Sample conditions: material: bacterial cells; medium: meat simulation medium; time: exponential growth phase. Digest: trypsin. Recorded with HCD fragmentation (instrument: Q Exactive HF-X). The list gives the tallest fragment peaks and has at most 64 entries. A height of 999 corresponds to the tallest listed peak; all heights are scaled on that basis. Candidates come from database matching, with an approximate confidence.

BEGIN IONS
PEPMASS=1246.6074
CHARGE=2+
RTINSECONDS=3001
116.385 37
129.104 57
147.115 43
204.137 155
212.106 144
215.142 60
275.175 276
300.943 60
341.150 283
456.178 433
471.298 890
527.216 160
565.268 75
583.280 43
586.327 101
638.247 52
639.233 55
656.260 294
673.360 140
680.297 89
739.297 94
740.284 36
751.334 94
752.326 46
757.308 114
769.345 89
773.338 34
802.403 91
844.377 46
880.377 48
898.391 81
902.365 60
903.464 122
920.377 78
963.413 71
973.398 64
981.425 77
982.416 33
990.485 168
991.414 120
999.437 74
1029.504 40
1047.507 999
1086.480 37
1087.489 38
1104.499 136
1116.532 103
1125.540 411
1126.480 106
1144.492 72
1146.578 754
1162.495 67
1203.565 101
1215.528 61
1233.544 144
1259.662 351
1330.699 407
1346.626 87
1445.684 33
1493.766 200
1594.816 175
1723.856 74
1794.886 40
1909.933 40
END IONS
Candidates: {"ELPNEDAETYAIVGSTESDPVAGK": "confident"}
Modified residues: none
Molecular formula: C106H166N26O43
Calculated mass: 2491.1602 Da
Error: +16.1 ppm
Bond coverage: 18 of 23
Species: Leuconostoc gasicomitatum
Measured neutral mass: 2491.200 Da
Ion assignments:
  129.104 y1-H2O
  147.115 y1
  204.137 y2
  212.106 PN internal
  215.142 a2
  275.175 y3
  341.150 PNE internal
  456.178 PNED internal
  471.298 y5
  527.216 PNEDA internal
  565.268 b5-H2O
  583.280 b5
  586.327 y6
  656.260 PNEDAE internal
  673.360 y7
  680.297 b6-H2O
  751.334 b7-H2O
  752.326 b7-NH3
  769.345 b7
  802.403 y8
  880.377 b8-H2O
  898.391 b8
  981.425 b9-H2O
  982.416 b9-NH3
  990.485 y10
  999.437 b9
  1029.504 y11-H2O
  1047.507 y11
  1116.532 y22-H2O^2
  1125.540 y22^2
  1144.492 b10-H2O
  1146.578 y12
  1162.495 b10
  1215.528 b11-H2O
  1233.544 b11
  1259.662 y13
  1330.699 y14
  1346.626 b12
  1445.684 b13
  1493.766 y15
  1594.816 y16
  1723.856 y17
  1794.886 y18
  1909.933 y19